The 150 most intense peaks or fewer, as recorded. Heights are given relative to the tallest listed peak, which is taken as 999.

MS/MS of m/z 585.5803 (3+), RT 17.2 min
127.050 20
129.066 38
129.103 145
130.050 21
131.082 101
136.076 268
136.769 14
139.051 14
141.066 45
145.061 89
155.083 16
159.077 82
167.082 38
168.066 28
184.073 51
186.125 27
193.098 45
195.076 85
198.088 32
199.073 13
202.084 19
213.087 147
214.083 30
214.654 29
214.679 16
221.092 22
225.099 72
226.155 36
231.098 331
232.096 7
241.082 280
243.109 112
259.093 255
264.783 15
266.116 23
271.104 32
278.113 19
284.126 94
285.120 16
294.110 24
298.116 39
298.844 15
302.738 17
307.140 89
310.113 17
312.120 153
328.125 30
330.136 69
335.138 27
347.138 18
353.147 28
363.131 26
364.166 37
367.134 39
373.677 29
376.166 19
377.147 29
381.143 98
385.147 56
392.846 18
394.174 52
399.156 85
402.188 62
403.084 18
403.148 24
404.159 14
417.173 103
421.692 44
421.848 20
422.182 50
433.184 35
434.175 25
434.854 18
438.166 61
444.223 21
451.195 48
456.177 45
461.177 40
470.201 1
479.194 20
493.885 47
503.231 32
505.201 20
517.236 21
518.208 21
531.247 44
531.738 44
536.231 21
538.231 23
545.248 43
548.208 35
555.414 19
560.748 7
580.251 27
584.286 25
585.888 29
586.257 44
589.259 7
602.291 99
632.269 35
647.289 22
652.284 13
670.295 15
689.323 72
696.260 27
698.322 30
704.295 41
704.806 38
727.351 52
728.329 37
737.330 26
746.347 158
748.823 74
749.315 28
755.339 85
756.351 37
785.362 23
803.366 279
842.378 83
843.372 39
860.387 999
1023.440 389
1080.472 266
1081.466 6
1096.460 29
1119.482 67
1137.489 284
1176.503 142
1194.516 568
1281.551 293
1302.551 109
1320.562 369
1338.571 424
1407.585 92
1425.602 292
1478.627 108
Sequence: EEASGSGGGYGGGSGKSSHS
Probability: 0.99
Precursor mass error: +2.9 ppm | Bonds covered: 14 of 19 | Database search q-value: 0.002 | From protein: Keratin, type I cytoskeletal 9 (KRT9, P35527) | Species: Homo sapiens | Precursor neutral mass: 1753.719 Da | Stretches of unproven order: A3-G5, G15-K16, H19-S20
Fragment annotation:
| m/z | ion |
|---|---|
| 127.050 | SG-H2O internal |
| 131.082 | AS-CO internal |
| 136.076 | immonium Y |
| 141.066 | AS-H2O internal |
| 145.061 | SG internal |
| 159.077 | AS internal |
| 184.073 | GSG-H2O internal |
| 186.125 | GK internal |
| 193.098 | GY-CO internal |
| 202.084 | GSG internal |
| 221.092 | GY internal |
| 225.099 | y2-H2O |
| 231.098 | a2 |
| 241.082 | b2-H2O |
| 243.109 | y2 |
| 259.093 | b2 |
| 278.113 | GGY internal |
| 312.120 | b3-H2O |
| 335.138 | GGGY internal |
| 373.677 | y8++ |
| 399.156 | b4-H2O |
| 402.188 | y9++ |
| 417.173 | y4 |
| 421.692 | y10-H2O++ |
| 422.182 | y10-NH3++ |
| 456.177 | b5-H2O |
| 531.738 | y12-H2O++ |
| 602.291 | y6 |
| 632.269 | y15-H2O++ |
| 689.323 | y7 |
| 704.295 | b17-H2O++ |
| 728.329 | y8-H2O |
| 746.347 | y8 |
| 748.823 | y18++ |
| 785.362 | y9-H2O |
| 803.366 | y9 |
| 842.378 | y10-H2O |
| 860.387 | y10 |
| 1023.440 | y11 |
| 1080.472 | y12 |
| 1081.466 | y12 isotope |
| 1119.482 | y13-H2O |
| 1137.489 | y13 |
| 1176.503 | y14-H2O |
| 1194.516 | y14 |
| 1281.551 | y15 |
| 1338.571 | b16 |
| 1407.585 | b17-H2O |
| 1425.602 | b17 |
| 1478.627 | y18-H2O |

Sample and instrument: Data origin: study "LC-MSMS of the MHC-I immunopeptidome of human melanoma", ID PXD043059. The sample originates from Homo sapiens. The sample: extract: MHC class I immunoprecipitated peptides. The experiment did not involve protease digestion of the sample. Mass spectrometer: orbitrap.